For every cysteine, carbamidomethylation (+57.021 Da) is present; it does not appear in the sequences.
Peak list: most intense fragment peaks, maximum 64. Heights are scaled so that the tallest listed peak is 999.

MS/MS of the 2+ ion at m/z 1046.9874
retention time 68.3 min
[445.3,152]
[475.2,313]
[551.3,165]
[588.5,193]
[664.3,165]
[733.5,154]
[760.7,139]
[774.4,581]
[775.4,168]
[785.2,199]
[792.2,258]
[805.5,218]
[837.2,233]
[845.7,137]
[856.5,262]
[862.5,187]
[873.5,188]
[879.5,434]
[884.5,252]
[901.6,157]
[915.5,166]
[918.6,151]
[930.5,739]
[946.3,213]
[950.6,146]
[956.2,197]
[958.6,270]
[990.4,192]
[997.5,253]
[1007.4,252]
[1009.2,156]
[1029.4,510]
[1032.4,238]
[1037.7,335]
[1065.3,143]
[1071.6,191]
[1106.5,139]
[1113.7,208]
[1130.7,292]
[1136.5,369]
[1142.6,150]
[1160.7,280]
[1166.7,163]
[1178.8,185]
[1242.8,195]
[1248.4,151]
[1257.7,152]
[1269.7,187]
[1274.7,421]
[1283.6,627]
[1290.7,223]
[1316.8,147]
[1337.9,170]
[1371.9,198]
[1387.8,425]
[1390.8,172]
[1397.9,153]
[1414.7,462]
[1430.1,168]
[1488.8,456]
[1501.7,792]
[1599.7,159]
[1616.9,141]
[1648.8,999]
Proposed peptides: {"GSSNVFSMFEQSQIQEFK": 0.99}
Modifications: none | Precursor mass error: +1.5 ppm | Bond coverage: 9 of 17 | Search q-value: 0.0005 | Taxon: Pogona vitticeps | Observed mass: 2091.960 Da | Order not fixed by the main ion series: G1-V5, S12-Q13, Q15-K18
Marked peaks: 445.3 = b(5) | 551.3 = y(4) | 664.3 = y(5) | 774.4 = y(6)-H2O | 862.5 = y(7)-NH3 | 879.5 = y(7) | 1007.4 = y(8) | 1037.7 = p-H2O++ | 1136.5 = y(9) | 1283.6 = y(10) | 1414.7 = y(11) | 1501.7 = y(12) | 1648.8 = y(13)

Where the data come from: Species of origin: Pogona vitticeps. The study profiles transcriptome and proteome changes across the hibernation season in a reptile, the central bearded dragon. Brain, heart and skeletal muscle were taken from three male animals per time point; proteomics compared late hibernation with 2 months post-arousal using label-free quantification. Tissue homogenized in RIPA buffer with protease inhibitors, trypsin digestion, nanoLC C18 60 min gradient, Orbitrap Fusion Lumos positive DDA, HCD with ion-trap MS2, label-free quantification, Mascot search. The protease used was trypsin. The instrument used was Orbitrap Fusion Lumos. Expect fragment mass errors of up to 0.5 m/z.